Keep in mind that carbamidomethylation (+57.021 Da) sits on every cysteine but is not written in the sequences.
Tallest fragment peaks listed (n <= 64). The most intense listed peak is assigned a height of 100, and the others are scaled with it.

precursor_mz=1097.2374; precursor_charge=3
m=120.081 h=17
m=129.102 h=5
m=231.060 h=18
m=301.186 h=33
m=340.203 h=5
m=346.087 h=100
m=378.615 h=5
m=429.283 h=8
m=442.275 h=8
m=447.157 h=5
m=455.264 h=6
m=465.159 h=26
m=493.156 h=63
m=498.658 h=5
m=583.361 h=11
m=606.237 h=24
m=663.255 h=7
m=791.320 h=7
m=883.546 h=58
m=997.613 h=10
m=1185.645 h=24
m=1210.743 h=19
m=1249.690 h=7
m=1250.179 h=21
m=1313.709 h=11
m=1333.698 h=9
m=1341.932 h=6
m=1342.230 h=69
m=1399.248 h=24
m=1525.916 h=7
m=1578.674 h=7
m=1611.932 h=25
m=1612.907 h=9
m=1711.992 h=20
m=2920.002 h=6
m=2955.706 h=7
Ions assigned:
| m/z | ion |
|---|---|
| 301.186 | y3 +PGK |
| 429.283 | y4 +K |
| 883.546 | y8 |
| 442.275 | y8++ |
| 1210.743 | y11 +LTL |
| 1611.932 | y15 |
| 1249.690 | y23++ |
| 1313.709 | y25++ +GA |
| 1342.230 | y26++ +G |
| 231.060 | b2 +DD |
| 346.087 | b3 +D |
| 493.156 | b4 +F |
| 606.237 | b5 +L |
| 663.255 | b6 +G |
| 791.320 | b8 +GA |
| 1578.674 | b15 |
| 129.102 | y1-H2O |
| 1333.698 | y26-NH3++ |
| 465.159 | a4 |
| 455.264 | LPLM internal |
| 583.361 | PLMLK internal |
| 120.081 | Imm-F |
Best match: DDDFLGGAECSLGQIVSSQVLTLPLMLKPGK with an M+1 precursor (prob. 0.90)
PTMs: only the fixed ones | Formula: C144H238N36O47S2 | Explained intensity: 78% | Cleavages seen: 12 of 30 | From protein: Copine-1 (CPNE1, Q99829) | Residues: 90-120 | Protein's organism: Homo sapiens | Neutral mass: 3288.690 Da (M+1 peak)

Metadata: The sample was taken from Homo sapiens. Recorded for this sample: fraction: 02. Proteolysis: trypsin. The fragments were produced by HCD.